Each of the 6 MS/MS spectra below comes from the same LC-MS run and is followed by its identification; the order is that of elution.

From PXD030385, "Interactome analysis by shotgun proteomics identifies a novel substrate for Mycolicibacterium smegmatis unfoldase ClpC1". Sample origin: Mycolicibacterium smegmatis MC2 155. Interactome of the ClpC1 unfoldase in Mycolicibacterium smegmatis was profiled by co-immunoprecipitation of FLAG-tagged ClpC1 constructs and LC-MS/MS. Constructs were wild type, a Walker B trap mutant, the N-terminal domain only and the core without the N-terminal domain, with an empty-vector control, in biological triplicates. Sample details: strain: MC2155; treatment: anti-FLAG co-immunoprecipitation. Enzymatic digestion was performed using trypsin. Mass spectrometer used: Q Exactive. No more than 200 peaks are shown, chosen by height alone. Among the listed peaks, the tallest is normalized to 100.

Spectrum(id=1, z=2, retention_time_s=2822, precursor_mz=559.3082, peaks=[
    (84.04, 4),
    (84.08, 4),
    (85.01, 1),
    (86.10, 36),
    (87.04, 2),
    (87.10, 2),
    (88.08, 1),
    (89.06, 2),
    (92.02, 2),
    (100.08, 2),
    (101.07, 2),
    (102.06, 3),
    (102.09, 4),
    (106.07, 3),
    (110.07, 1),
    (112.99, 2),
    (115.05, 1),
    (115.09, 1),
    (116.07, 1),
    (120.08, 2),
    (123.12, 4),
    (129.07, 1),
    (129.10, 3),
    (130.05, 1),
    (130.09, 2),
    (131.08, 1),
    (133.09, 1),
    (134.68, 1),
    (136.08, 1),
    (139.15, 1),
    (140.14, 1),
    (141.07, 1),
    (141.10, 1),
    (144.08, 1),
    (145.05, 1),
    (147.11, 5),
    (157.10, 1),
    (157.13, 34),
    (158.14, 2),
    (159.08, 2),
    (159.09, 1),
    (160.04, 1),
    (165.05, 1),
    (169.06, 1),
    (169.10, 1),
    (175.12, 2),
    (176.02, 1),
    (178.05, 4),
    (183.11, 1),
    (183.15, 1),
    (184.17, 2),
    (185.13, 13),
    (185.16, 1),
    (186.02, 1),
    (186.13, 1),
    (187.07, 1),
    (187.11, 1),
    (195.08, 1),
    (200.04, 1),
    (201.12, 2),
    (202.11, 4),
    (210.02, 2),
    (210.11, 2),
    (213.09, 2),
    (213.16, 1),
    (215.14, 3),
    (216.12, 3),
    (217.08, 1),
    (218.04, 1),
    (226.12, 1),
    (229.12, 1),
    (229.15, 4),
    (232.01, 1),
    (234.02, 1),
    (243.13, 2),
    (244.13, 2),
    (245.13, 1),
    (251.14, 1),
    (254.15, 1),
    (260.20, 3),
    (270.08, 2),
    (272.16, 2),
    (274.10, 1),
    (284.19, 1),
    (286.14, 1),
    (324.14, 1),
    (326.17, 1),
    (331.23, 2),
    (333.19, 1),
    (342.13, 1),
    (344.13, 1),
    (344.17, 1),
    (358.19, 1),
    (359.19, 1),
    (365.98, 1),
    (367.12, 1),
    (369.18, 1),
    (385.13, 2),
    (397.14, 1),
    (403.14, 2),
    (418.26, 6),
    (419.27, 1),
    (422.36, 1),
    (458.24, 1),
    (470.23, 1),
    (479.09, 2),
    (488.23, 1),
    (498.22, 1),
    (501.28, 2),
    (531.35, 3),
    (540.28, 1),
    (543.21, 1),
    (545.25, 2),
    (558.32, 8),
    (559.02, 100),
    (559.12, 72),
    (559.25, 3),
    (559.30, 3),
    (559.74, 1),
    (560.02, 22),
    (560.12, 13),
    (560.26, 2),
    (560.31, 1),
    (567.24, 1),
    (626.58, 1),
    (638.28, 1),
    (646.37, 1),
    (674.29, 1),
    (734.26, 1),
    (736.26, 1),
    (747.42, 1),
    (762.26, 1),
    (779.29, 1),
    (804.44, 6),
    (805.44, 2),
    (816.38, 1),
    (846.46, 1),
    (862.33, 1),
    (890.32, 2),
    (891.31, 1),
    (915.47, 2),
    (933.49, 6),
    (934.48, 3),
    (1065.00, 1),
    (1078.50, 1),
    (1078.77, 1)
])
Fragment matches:
147.11: y_1
260.20: y_2
331.23: y_3
418.26: y_4
531.35: y_5
646.37: y_6
747.42: y_7
804.44: y_8
933.49: y_9
185.13: b_2
129.10: y_1-H2O
130.09: y_1-NH3
915.47: y_9-H2O
458.24: y_9-H2O++
157.13: a_2
131.08: internal-GT-CO
141.07: internal-GT-H2O
159.08: internal-GT
169.06: internal-EG-H2O
183.11: internal-IS-H2O
187.07: internal-EG
201.12: internal-IS
215.14: internal-LE-CO
217.08: internal-TD
229.12: internal-DI
243.13: internal-LE
254.15: internal-ISA-H2O
272.16: internal-ISA
274.10: internal-GTD
403.14: internal-EGTD
84.04: imm E-H2O
84.08: imm K-NH3
86.10: imm L/I
102.06: imm E
87.10: imm L/I 13C
158.14: a_2 13C
186.13: b_2 13C
419.27: y_4 13C
805.44: y_8 13C
What it could be: {"ALEGTDISAIK": "99%"}

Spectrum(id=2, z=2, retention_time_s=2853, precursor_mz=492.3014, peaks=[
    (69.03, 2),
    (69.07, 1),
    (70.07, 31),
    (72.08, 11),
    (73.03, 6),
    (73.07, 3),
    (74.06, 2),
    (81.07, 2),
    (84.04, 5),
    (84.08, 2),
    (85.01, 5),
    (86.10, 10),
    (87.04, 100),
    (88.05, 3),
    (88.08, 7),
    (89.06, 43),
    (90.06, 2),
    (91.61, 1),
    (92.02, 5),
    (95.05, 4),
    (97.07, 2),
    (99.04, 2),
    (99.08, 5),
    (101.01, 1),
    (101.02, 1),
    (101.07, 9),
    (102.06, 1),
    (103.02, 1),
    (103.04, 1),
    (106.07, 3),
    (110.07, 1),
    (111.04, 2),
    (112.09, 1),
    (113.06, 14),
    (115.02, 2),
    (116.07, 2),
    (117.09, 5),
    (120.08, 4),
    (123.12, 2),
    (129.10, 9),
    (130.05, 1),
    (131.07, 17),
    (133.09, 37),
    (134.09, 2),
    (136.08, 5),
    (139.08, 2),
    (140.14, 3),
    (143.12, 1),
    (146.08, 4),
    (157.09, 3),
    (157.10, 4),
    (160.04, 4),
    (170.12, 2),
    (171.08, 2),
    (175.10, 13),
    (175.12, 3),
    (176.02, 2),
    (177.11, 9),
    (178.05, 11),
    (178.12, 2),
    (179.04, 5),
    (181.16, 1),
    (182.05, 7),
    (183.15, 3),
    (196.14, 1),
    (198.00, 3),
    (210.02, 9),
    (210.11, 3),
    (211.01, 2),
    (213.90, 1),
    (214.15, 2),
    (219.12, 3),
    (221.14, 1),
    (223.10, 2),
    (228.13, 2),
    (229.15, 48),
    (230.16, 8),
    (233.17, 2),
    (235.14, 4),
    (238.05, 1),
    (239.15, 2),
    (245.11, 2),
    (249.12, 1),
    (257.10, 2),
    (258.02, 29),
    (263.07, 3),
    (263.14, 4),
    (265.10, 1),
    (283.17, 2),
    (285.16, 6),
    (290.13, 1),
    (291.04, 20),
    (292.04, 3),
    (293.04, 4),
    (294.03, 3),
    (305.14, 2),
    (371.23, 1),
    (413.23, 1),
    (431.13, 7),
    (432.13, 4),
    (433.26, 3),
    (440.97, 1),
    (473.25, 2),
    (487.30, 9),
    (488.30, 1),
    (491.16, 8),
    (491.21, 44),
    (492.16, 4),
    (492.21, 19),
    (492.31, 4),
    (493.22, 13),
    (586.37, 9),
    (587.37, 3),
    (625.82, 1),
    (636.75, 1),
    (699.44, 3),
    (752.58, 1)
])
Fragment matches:
175.12: y_1
487.30: y_5
586.37: y_6
157.10: b_2
285.16: b_3
129.10: a_2
72.08: imm V
84.04: imm Q-NH3
86.10: imm L/I
101.07: imm Q
112.09: imm R-NH3
587.37: y_6 13C
What it could be: {"GVQIVGAIAR": "85%", "other": "15%"}

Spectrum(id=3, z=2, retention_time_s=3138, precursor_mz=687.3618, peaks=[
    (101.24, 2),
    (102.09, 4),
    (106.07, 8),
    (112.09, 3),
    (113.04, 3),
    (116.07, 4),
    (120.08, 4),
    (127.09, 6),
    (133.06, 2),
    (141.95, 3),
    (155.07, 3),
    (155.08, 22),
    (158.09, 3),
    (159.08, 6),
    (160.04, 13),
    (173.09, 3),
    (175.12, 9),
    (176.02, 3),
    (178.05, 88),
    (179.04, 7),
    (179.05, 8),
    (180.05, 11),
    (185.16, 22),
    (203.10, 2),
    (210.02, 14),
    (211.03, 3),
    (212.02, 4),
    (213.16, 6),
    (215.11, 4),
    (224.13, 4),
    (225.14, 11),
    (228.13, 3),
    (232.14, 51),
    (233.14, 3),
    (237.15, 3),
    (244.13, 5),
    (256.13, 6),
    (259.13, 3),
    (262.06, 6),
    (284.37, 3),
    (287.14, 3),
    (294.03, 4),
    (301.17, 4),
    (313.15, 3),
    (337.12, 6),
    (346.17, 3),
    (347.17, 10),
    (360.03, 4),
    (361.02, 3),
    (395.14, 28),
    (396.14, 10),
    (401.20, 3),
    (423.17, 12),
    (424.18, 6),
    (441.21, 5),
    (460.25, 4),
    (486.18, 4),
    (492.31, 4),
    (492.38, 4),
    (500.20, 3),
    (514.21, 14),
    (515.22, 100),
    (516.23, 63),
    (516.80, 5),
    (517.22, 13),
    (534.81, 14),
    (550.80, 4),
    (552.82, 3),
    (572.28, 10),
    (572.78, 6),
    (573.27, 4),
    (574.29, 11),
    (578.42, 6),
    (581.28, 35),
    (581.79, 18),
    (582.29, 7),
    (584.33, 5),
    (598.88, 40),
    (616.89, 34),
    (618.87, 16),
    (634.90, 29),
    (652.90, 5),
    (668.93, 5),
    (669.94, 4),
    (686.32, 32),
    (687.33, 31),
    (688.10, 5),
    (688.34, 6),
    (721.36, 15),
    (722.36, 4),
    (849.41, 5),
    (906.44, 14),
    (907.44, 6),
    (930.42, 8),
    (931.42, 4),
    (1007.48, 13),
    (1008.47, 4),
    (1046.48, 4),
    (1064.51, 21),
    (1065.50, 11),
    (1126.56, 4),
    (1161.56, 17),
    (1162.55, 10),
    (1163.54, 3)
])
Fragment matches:
175.12: y_1
232.14: y_2
347.17: y_3
460.25: y_4
574.29: y_5
721.36: y_6
849.41: y_7
906.44: y_8
1007.48: y_9
1064.51: y_10
1161.56: y_11
581.28: y_11++
213.16: b_2
158.09: y_1-NH3
215.11: y_2-NH3
1046.48: y_10-H2O
572.28: y_11-H2O++
185.16: a_2
256.13: internal-PGT
287.14: internal-TGQ
313.15: internal-PGTG
441.21: internal-PGTGQ
112.09: imm R-NH3
120.08: imm F
233.14: y_2 13C
572.78: y_11-H2O++ 13C
573.27: y_11-H2O++ 13C2
581.79: y_11++ 13C
582.29: y_11++ 13C2
907.44: y_8 13C
1162.55: y_11 13C
What it could be: {"LVPGTGQFNLDGR": "99%"}

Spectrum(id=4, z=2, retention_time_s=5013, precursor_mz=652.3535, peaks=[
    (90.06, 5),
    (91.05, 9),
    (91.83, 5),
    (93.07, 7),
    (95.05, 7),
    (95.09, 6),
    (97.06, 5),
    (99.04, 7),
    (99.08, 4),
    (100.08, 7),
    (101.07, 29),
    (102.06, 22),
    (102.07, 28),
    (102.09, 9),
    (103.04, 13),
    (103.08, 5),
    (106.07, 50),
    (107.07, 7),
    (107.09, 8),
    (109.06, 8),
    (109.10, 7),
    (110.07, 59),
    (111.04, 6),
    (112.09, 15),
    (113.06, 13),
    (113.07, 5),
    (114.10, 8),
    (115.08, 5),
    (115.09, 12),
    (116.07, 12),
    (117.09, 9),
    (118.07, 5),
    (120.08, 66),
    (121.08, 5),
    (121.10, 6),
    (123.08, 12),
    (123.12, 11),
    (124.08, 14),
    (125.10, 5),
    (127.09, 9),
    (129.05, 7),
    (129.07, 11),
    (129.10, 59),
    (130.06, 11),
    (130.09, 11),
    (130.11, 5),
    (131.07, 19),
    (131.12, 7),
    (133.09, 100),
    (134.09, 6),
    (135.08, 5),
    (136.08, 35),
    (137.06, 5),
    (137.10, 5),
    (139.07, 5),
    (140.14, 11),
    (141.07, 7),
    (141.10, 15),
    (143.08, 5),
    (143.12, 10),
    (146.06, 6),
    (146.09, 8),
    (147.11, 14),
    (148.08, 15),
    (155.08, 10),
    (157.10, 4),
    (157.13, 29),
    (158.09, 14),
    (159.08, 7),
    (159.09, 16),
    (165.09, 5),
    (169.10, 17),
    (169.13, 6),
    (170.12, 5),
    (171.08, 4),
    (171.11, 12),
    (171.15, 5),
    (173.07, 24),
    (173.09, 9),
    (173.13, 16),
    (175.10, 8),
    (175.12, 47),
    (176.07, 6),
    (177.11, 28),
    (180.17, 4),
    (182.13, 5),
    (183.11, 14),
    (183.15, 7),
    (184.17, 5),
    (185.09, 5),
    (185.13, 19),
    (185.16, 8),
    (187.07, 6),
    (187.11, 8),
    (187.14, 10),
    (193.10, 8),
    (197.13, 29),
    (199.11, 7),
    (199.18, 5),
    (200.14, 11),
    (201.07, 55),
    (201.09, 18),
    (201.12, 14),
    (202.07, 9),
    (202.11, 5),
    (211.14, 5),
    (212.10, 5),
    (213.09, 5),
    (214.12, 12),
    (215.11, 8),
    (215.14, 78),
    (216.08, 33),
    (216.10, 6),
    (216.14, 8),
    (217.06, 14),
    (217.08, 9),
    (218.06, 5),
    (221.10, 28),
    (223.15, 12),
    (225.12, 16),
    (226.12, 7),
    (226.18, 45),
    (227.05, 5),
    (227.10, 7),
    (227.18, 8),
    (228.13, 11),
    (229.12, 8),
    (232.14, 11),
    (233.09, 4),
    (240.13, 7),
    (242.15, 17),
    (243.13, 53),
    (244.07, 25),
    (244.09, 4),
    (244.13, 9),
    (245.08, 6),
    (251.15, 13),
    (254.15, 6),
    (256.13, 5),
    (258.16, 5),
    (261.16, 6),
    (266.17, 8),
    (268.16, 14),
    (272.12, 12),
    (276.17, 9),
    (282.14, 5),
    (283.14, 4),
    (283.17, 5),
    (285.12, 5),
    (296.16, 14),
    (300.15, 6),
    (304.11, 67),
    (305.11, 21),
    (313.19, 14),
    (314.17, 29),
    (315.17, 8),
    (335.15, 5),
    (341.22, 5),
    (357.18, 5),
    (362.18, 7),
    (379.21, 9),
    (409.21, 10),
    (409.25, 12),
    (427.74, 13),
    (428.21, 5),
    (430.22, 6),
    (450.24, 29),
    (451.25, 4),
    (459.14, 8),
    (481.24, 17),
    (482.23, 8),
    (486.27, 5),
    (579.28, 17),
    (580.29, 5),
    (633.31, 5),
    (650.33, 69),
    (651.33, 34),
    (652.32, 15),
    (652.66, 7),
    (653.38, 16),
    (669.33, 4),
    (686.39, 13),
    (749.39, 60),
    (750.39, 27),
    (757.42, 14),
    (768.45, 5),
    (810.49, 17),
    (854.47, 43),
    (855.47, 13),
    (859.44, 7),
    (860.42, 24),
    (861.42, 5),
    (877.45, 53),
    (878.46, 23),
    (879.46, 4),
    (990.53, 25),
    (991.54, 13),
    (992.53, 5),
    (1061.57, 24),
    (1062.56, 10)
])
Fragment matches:
175.12: y_1
232.14: y_2
379.21: y_3
450.24: y_4
579.28: y_5
650.33: y_6
749.39: y_7
877.45: y_8
990.53: y_9
1061.57: y_10
243.13: b_2
314.17: b_3
158.09: y_1-NH3
215.11: y_2-NH3
362.18: y_3-NH3
859.44: y_8-H2O
860.42: y_8-NH3
430.22: y_8-H2O++
225.12: b_2-H2O
296.16: b_3-H2O
102.06: a_1
215.14: a_2
272.12: internal-AEA
282.14: internal-VAE-H2O
300.15: internal-VAE
313.19: internal-ALQ
341.22: internal-LQV
101.07: imm Q
112.09: imm R-NH3
120.08: imm F
121.08: imm F 13C
216.14: a_2 13C
315.17: b_3 13C
451.25: y_4 13C
580.29: y_5 13C
651.33: y_6 13C
750.39: y_7 13C
861.42: y_8-NH3 13C
878.46: y_8 13C
879.46: y_8 13C2
991.54: y_9 13C
What it could be: {"ELALQVAEAFGR": "99%"}

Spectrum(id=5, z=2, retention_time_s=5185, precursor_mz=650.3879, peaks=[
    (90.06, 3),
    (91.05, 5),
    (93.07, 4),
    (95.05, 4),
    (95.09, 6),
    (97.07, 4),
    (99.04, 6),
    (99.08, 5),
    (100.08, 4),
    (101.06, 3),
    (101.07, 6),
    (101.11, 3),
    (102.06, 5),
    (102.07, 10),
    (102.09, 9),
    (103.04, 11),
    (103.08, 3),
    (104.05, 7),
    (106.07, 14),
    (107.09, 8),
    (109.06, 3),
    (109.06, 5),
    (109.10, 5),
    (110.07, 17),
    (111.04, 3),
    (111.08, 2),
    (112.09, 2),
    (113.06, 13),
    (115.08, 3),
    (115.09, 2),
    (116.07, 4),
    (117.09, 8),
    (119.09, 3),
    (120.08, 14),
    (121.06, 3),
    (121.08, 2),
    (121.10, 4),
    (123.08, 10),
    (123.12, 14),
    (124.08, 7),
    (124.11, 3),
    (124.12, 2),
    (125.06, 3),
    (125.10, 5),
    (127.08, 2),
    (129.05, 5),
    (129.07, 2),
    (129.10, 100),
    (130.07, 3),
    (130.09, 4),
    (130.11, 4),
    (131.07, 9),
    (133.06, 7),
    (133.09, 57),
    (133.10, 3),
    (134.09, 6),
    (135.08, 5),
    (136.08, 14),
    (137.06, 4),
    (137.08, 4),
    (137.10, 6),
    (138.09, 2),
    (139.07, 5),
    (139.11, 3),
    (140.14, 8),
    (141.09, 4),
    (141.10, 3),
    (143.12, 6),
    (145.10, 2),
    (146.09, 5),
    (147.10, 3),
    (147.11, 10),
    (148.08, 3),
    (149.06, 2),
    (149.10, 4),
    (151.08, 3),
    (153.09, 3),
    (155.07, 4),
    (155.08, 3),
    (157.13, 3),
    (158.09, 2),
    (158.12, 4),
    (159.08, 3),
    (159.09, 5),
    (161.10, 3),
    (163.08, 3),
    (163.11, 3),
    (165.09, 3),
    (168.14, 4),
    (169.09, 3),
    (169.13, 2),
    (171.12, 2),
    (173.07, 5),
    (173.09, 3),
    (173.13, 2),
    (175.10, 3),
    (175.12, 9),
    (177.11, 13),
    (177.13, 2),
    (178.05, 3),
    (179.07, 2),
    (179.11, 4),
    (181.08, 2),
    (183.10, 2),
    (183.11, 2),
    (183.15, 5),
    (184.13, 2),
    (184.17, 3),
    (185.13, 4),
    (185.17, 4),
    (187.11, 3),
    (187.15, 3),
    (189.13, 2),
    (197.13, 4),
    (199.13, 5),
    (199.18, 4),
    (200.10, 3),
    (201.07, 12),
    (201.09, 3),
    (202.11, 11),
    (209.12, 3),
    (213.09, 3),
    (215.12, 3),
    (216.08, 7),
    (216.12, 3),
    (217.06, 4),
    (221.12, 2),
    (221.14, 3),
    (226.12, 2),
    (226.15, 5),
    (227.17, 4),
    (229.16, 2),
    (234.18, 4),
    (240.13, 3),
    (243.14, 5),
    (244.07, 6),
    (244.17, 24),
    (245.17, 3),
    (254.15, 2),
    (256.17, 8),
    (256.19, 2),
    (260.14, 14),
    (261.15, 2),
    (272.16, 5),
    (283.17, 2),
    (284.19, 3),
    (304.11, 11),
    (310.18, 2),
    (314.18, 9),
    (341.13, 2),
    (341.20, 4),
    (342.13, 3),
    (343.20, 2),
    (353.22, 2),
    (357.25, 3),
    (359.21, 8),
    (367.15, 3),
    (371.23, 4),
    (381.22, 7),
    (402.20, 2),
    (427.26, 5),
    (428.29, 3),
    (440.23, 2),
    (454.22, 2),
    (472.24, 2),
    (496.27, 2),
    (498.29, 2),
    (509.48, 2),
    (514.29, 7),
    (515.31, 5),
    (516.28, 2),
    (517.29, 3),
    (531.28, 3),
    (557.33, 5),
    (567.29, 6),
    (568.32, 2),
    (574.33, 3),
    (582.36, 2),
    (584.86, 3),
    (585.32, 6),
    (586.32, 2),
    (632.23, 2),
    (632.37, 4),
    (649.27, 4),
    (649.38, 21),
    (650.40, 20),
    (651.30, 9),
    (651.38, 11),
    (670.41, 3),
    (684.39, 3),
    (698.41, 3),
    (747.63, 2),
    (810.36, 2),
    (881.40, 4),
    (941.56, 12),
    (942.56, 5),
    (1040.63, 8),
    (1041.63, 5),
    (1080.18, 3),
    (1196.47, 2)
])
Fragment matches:
147.11: y_1
244.17: y_2
357.25: y_3
428.29: y_4
557.33: y_5
670.41: y_6
941.56: y_9
1040.63: y_10
584.86: y_11++
260.14: b_2
359.21: b_3
517.29: b_5
129.10: y_1-H2O
130.09: y_1-NH3
226.15: y_2-H2O
341.20: b_3-H2O
101.11: imm K
102.06: imm E
104.05: imm M
130.11: y_1-H2O 13C
245.17: y_2 13C
261.15: b_2 13C
942.56: y_9 13C
1041.63: y_10 13C
What it could be: {"MKVSALLEALPK": "90%"}

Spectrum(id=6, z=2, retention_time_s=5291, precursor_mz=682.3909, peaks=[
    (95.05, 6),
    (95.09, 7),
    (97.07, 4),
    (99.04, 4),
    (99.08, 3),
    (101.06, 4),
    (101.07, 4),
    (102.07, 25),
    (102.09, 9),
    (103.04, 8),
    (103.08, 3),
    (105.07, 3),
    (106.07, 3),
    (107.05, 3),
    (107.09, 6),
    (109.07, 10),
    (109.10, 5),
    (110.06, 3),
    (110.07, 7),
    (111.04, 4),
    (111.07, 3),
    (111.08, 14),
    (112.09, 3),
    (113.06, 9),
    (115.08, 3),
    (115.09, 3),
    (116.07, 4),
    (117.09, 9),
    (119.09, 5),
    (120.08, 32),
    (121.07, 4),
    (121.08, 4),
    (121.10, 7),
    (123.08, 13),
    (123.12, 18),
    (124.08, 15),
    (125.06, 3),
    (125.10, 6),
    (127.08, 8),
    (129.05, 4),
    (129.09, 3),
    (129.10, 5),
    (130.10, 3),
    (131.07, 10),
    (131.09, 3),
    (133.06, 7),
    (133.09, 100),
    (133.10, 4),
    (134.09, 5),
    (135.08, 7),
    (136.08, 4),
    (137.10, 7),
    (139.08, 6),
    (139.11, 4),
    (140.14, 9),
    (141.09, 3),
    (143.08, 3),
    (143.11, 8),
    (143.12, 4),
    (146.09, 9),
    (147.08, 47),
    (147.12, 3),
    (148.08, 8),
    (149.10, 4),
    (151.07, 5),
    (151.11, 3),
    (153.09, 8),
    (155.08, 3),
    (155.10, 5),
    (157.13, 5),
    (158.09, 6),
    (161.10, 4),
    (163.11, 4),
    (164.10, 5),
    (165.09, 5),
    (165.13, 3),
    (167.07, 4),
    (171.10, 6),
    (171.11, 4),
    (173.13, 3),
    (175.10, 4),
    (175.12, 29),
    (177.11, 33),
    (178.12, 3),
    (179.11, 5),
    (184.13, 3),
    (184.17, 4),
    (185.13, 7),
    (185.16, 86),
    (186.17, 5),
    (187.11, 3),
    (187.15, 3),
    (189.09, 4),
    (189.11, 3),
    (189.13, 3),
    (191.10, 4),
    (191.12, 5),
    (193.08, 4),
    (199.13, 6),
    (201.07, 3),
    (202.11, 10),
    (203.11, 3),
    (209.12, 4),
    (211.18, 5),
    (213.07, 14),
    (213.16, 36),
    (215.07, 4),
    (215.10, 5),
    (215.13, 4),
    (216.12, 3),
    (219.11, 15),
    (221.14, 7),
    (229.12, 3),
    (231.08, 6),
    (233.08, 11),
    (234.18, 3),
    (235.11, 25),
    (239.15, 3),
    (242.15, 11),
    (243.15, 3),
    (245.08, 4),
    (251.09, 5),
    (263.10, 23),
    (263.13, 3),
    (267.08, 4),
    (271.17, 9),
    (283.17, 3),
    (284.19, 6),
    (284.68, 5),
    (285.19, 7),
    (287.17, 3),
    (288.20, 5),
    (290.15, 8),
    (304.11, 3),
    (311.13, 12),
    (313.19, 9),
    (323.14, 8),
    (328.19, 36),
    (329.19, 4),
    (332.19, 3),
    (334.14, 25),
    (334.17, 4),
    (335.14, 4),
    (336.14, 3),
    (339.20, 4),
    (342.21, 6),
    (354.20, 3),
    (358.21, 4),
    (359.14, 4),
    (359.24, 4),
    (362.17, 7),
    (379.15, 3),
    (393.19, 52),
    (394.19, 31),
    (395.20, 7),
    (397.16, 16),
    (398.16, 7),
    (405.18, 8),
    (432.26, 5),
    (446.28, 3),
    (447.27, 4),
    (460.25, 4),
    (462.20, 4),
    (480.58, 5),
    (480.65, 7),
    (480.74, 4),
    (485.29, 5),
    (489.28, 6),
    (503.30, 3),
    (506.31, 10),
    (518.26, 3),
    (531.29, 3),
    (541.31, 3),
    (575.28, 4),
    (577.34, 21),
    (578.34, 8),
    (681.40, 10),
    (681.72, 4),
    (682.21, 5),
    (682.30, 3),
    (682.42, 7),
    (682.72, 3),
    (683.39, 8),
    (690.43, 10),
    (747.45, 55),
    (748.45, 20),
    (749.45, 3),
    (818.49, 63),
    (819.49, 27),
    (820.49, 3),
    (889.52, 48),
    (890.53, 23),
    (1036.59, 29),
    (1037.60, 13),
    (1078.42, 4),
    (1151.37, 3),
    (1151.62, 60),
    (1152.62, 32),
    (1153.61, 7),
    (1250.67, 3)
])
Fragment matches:
175.12: y_1
288.20: y_2
359.24: y_3
506.31: y_4
577.34: y_5
690.43: y_6
747.45: y_7
818.49: y_8
889.52: y_9
1036.59: y_10
1151.62: y_11
213.16: b_2
328.19: b_3
158.09: y_1-NH3
271.17: y_2-NH3
342.21: y_3-NH3
489.28: y_4-NH3
185.16: a_2
242.15: internal-AGL
290.15: internal-FAA
313.19: internal-AAGL
332.19: internal-LAF
334.14: internal-DFA
362.17: internal-VDF
405.18: internal-DFAA
112.09: imm R-NH3
120.08: imm F
121.08: imm F 13C
186.17: a_2 13C
243.15: internal-AGL 13C
329.19: b_3 13C
335.14: internal-DFA 13C
578.34: y_5 13C
748.45: y_7 13C
749.45: y_7 13C2
819.49: y_8 13C
820.49: y_8 13C2
890.53: y_9 13C
1037.60: y_10 13C
1152.62: y_11 13C
What it could be: {"LVDFAAGLAFALR": "99%"}